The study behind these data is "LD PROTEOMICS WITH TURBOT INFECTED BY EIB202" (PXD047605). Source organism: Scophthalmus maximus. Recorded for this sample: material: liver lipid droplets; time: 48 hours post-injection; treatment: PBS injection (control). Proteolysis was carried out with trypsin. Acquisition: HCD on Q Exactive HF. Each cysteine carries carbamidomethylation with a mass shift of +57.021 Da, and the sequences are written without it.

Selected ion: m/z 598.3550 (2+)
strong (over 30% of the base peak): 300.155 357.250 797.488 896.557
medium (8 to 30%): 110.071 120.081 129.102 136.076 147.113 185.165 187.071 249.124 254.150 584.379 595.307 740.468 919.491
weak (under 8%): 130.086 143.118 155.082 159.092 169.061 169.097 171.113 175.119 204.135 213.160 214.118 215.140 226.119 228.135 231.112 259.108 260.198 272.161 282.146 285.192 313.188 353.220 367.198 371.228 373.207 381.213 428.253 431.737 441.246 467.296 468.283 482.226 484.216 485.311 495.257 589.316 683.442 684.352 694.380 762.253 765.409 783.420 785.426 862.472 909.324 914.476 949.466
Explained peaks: 129.10 [y1-H2O] | 130.09 [y1-NH3] | 143.12 [GI-CO internal] | 147.11 [y1] | 169.06 [b2-H2O] | 171.11 [GI internal] | 185.17 [IV-CO internal] | 187.07 [b2] | 213.16 [IV internal] | 214.12 [VGG internal] | 226.12 [QP internal] | 228.14 [VQ internal] | 260.20 [y2] | 272.16 [a3] | 282.15 [b3-H2O] | 300.16 [b3] | 313.19 [VGGV internal] | 357.25 [y3] | 381.21 [b4-H2O] | 467.30 [y4-H2O] | 468.28 [y4-NH3] | 485.31 [y4] | 495.26 [b6-H2O] | 584.38 [y5] | 683.44 [y6] | 740.47 [y7] | 797.49 [y8] | 896.56 [y9] | 919.49 [b10-NH3]
Ranked matches:
1) EGIVGGVVQPLK (confidence 99%)
Theoretical neutral mass: 1194.6972 Da; Explained intensity: 70%; Bonds covered: 10 of 11; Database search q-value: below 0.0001; Observed mass: 1194.695 Da; Order taken from the database: E1-G2
Likely co-fragmented peptide: EFGPAVIDYGK (2+, m/z 598.30): 204.14 [y2] | 367.20 [y3] | 482.23 [y4] | 595.31 [y5] | 694.38 [y6] | 765.41 [y7] | 862.47 [y8]